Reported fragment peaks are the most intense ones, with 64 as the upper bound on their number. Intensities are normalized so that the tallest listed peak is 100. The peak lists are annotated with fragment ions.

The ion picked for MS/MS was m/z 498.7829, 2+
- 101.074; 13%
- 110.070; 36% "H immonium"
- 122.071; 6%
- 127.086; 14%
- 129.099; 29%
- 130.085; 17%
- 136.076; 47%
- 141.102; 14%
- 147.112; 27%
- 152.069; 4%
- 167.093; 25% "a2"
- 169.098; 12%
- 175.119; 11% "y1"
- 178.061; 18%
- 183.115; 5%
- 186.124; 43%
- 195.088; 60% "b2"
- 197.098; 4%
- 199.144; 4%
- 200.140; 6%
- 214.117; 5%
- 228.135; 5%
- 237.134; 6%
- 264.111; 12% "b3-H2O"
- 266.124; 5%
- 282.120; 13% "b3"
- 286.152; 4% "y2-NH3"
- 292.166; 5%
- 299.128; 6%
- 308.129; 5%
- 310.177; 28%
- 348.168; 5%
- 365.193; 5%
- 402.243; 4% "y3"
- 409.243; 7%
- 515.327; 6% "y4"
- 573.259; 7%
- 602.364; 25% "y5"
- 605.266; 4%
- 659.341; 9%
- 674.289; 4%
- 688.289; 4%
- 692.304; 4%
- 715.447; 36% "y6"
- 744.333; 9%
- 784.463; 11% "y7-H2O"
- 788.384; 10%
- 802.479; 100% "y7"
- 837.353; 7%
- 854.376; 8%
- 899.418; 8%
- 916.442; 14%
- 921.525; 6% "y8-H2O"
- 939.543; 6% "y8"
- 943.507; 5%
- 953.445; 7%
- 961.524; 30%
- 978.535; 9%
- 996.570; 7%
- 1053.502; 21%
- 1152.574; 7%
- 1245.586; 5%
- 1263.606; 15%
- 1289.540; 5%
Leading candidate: GHSLSLVQR, almost certain
PTMs: none | Formula: C42H73N15O13 | Calculated mass: 995.5512 Da | Observed mass: 995.551 Da

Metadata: Enzyme: trypsin.